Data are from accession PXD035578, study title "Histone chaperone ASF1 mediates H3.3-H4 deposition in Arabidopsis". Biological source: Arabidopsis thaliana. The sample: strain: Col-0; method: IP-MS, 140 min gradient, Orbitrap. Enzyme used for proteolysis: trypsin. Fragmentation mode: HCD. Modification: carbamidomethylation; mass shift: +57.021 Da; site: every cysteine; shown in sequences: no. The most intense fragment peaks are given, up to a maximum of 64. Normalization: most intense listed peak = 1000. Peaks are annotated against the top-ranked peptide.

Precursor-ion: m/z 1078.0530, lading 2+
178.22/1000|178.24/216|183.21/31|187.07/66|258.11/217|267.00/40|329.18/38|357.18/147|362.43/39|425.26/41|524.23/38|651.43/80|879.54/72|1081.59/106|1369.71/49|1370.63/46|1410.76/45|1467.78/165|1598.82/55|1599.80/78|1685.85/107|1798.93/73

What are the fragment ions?
425.26  y3
651.43  y5
879.54  y7
1081.59  y9
1410.76  y12
1467.78  y13
1598.82  y14
1685.85  y15
1798.93  y16
187.07  b2
258.11  b3
357.18  b4
329.18  a4

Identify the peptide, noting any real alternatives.
#1 DAAVISMGTEVSDLDLLHIR, probability 0.99